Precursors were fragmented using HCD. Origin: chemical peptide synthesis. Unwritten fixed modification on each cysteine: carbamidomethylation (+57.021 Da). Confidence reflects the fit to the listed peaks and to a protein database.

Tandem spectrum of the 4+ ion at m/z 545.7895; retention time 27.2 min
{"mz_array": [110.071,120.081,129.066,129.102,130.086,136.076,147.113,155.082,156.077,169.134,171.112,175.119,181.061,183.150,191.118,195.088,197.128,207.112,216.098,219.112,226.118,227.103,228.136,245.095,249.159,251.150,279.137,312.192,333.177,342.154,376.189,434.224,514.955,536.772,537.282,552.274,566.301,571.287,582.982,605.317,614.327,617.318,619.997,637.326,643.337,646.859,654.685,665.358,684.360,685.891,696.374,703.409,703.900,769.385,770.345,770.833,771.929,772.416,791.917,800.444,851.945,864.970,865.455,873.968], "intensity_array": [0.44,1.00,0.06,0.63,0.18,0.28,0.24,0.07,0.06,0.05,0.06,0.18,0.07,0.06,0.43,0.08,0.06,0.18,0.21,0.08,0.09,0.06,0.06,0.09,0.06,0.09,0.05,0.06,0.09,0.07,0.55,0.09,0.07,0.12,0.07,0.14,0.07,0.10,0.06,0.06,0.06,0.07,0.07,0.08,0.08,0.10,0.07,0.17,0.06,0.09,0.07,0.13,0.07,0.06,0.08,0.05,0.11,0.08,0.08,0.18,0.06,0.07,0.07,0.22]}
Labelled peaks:
y1 147.113
y3 333.177
y4 434.224
y5 571.287
y6 684.360
y11++ 646.859
y12++ 703.409
y13++ 771.929
y13+++ 514.955
y14++ 800.444
y17+++ 654.685
b2 219.112
b14+++ 537.282
b15++ 873.968
b15+++ 582.982
y1-H2O 129.102
y1-NH3 130.086
y14-NH3++ 791.917
b10-H2O++ 536.772
b15-H2O++ 864.970
b15-NH3++ 865.455
a2 191.118
internal GH 195.088
internal SQ 216.098
internal HL 251.150
internal FGH 342.154
H immonium 110.071
F immonium 120.081
Candidates:
* AFSQFGHLTTHRIIHTGEK [99%]
Formula: C98H150N30O27
Matched intensity: 59%
Backbone bonds with an ion: 10 of 18
Stretches of unproven order: A1-F2, S3-F5, T9-I13, G17-E18